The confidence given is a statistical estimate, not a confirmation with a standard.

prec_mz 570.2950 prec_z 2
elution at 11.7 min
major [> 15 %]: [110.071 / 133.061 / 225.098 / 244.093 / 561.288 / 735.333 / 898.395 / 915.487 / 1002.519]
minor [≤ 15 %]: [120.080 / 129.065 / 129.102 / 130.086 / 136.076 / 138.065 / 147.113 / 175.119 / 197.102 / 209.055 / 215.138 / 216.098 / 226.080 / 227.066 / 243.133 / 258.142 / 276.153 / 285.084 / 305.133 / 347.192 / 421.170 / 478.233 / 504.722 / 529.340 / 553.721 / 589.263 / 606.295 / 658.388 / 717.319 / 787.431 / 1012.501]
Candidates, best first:
1. HSQEELLQR (confidence 0.99)
Elemental formula: C47H78N16O17 | Theoretical neutral mass: 1138.5731 Da | Precursor error: +2.1 ppm | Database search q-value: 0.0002 | From protein: Enhancer of mRNA-decapping protein 4 (EDC4, Q6P2E9) | Taxon: Homo sapiens | Neutral mass: 1138.575 Da
Peak identities:
  110.071 immonium H
  175.119 y_1
  197.102 a_2
  215.138 EL-CO internal
  216.098 SQ internal
  225.098 b_2
  243.133 EL internal
  529.340 y_4
  561.288 precursor-H2O²⁺
  658.388 y_5
  787.431 y_6
  915.487 y_7
  1002.519 y_8

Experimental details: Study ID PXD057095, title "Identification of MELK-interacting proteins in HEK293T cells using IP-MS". Biological source: Homo sapiens. Conditions of this sample: strain: HEK293T; material: cell lysate; extract: anti-FLAG immunoprecipitate, 3×FLAG peptide eluate; time: 48 h after transfection. The peptides come from proteins digested with trypsin. Mass spectrometer Q Exactive HF, fragmentation HCD.